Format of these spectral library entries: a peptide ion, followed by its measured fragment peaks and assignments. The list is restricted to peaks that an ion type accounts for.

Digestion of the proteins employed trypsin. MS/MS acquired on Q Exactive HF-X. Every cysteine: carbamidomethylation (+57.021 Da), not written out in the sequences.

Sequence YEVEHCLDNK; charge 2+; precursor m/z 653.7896
110.07|23.85 [imm. H]
129.10|78.27 [y1-H2O]
130.09|22.40 [y1-NH3]
136.08|88.57 [imm. Y]
147.11|35.84 [y1]
229.12|10.49 [int(EV)]
244.13|15.97 [y2-NH3]
261.15|70.80 [y2]
265.12|82.18 [a2]
293.11|100.00 [b2]
376.18|12.24 [y3]
392.18|11.31 [b3]
393.68|15.75 [y6(2+)]
507.74|23.78 [y8(2+)]
526.21|29.47 [int(VEHC)]
563.25|10.35 [y9-H2O(2+)]
572.26|10.35 [y9(2+)]
630.29|10.81 [a5]
649.30|28.12 [y5]
658.28|13.11 [b5]
786.36|37.30 [y6]
818.31|15.43 [b6]
915.40|28.39 [y7]
1014.47|42.24 [y8]
1046.42|36.99 [b8]
Match probability: 99%

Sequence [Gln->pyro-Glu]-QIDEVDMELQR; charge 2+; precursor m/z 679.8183
101.07|8.92 [imm. Q]
102.06|24.83 [imm. E]
158.09|6.46 [y1-NH3]
175.12|25.56 [y1]
197.13|16.48 [a2]
201.12|12.90 [int(ID-CO)]
217.08|9.53 [int(DE-CO)]
225.12|11.78 [b2]
229.12|6.30 [int(ID)]
245.08|73.54 [int(DE)]
303.18|12.16 [y2]
340.15|23.54 [b3]
416.26|19.17 [y3]
441.20|8.52 [a4]
469.19|19.09 [b4]
545.30|16.88 [y4]
676.34|38.16 [y5]
774.34|6.90 [y6-NH3]
791.37|100.00 [y6]
890.44|30.15 [y7]
Match probability: 99%

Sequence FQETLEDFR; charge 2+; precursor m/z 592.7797
120.08|100.00 [imm. F]
175.12|23.24 [y1]
259.11|11.72 [b2-NH3]
276.13|19.83 [b2]
322.19|60.05 [y2]
780.39|20.09 [y6]
909.43|37.65 [y7]
Match probability: 99%

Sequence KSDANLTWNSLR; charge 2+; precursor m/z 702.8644
175.12|30.75 [y1]
216.13|10.37 [b2]
331.16|15.57 [b3]
489.28|13.88 [y4]
499.21|15.54 [b5-NH3]
629.33|10.14 [b6]
675.36|35.07 [y5]
693.86|25.10 [precursor-H2O(2+)]
694.35|22.67 [precursor-NH3(2+)]
776.40|85.35 [y6]
889.49|36.85 [y7]
1003.53|38.36 [y8]
1074.57|43.65 [y9]
1189.59|52.34 [y10]
1276.63|100.00 [y11]
Match probability: 99%